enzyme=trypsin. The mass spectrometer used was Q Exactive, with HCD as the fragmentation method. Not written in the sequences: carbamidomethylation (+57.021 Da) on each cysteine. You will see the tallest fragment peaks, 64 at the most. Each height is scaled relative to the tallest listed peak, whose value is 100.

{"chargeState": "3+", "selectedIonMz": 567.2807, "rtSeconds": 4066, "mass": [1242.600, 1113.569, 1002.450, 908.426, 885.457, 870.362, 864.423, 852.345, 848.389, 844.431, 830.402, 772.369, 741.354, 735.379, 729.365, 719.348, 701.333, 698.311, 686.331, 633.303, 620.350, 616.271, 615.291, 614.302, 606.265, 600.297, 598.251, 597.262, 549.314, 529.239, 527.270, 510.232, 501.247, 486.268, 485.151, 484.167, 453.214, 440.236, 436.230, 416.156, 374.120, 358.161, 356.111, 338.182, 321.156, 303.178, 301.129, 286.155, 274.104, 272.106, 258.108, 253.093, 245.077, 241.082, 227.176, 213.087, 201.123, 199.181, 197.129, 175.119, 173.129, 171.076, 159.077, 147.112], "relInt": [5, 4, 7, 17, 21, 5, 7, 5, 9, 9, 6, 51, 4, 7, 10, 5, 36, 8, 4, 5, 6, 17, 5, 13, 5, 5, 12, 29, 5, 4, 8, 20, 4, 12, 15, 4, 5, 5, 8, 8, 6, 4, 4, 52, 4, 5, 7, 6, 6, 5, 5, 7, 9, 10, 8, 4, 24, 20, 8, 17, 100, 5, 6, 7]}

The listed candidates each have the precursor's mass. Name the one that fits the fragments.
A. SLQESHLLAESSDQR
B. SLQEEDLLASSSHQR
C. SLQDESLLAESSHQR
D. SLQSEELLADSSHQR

Choose B, SLQEEDLLASSSHQR. Matched b and y ions stand at 6 for A, 12 for B, 7 for C and 7 for D.

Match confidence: 0.99
Annotation:
159.077  internal-AS
173.129  a2
175.119  y1
199.181  internal-LL-CO
201.123  b2
227.176  internal-LL
245.077  internal-ED
258.108  internal-QE
286.155  y2-NH3
303.178  y2
356.111  internal-EED-H2O
358.161  internal-EDL
374.120  internal-EED
440.236  y3
527.270  y4
614.302  y5
686.331  y12++
701.333  y6
741.354  y13-H2O++
772.369  y7
885.457  y8
1113.569  y10
1242.600  y11
Likely co-fragmented peptide: SLYHDITGDTSGDYR [z=3] - y2 338.182, y3 453.214, b4 501.247, y4 510.232, y5 597.262, b5 616.271, y6 698.311, b7 830.402, y8 870.362, b9 1002.450